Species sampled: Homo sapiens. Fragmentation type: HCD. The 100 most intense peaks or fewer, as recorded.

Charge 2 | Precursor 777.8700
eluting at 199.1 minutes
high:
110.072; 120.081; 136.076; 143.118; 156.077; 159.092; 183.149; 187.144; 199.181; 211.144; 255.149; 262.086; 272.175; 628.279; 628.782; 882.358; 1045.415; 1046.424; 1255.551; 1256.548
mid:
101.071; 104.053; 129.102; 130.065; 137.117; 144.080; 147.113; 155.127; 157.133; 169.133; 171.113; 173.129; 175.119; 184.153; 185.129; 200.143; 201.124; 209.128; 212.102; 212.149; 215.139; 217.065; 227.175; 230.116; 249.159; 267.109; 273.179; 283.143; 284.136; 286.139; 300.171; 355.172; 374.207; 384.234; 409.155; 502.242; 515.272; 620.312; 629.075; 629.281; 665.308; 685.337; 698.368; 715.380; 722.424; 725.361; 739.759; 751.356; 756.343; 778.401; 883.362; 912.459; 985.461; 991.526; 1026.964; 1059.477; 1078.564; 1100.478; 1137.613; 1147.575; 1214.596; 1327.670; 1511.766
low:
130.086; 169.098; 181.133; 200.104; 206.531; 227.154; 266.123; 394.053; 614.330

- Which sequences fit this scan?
  WLPLYGC(cam)YFAQH
How sure: 99%

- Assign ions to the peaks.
  imm(Q) 101.07
imm(H) 110.07
imm(F) 120.08
imm(Y) 136.08
y1 156.08
imm(W) 159.09
y2-H2O 266.12
y2-NH3 267.11
a2 272.18
a2 M+1 273.18
y2 284.14
b2 300.17
y3 355.17
int(PLY) 374.21
y4 502.24
y10 2+ 628.28
y10 2+ M+1 628.78
y10 2+ M+2 629.28
y5 665.31
y7 882.36
y7 M+1 883.36
y8 1045.42
y8 M+1 1046.42
y10 1255.55
y10 M+1 1256.55

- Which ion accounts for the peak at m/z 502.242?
  The ion observed at m/z 502.242 is y4. It represents the last 4 residues (FAQH), charge 1+.

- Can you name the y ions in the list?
  y1, y2, y3, y4, y5, y7, y8 and y10.

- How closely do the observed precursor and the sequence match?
  The calculated value is m/z 777.8636, and the resulting error is +8.3 ppm.